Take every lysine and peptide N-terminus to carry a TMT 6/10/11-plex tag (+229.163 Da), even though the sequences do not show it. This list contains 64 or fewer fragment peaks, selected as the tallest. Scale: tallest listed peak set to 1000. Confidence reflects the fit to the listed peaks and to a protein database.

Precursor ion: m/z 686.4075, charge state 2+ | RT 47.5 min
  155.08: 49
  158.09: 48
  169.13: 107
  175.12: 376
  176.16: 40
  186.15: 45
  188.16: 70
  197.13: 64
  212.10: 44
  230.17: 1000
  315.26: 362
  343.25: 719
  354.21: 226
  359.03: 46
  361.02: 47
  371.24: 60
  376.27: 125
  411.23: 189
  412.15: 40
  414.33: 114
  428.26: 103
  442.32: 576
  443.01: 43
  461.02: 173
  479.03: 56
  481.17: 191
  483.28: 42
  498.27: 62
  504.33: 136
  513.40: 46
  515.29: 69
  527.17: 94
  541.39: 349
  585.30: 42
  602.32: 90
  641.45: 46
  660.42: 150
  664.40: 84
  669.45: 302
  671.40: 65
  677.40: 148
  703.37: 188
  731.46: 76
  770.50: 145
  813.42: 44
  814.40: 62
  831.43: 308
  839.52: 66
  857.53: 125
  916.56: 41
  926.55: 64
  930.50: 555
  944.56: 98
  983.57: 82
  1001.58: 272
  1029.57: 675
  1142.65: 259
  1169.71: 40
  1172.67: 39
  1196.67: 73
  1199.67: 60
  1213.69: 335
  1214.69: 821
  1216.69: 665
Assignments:
whole tag 230.17
b1 343.25
y10 1029.57
b2 442.32
y9 930.50
y1 175.12
a1 315.26
b3 541.39
y8 831.43
b4 669.45
b8 1001.58
y3-17 354.21
y4-17 411.23
y7 703.37
p-18^2 677.40
b5 770.50
b6 857.53
a2 414.33
int(PV-28) 169.13
y4 428.26
b7 944.56
y6 602.32
b8-18 983.57
y5 515.29
b6-18 839.52
b7-18 926.55
int(PV) 197.13
y8-17 814.40
y5-17 498.27
y3 371.24
int(GP) 155.08
y1-17 158.09
a4 641.45
a3 513.40
y8-18 813.42
y6-17 585.30
a7 916.56
Top hit: LVVQTSSGPVR (confidence 0.99)
Mods: only the fixed ones | Precursor mass error: -5.8 ppm | Taxon: Drosophila melanogaster

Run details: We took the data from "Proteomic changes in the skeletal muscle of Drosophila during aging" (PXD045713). Species sampled: Drosophila melanogaster. Sample details: run type: fraction series; strain: w1118; material: thorax (skeletal muscle), male; mixed conditions: age 1 week and 8 weeks; fraction: 3. The digesting enzyme was trypsin. Spectra from Orbitrap Fusion, fragmentation method HCD.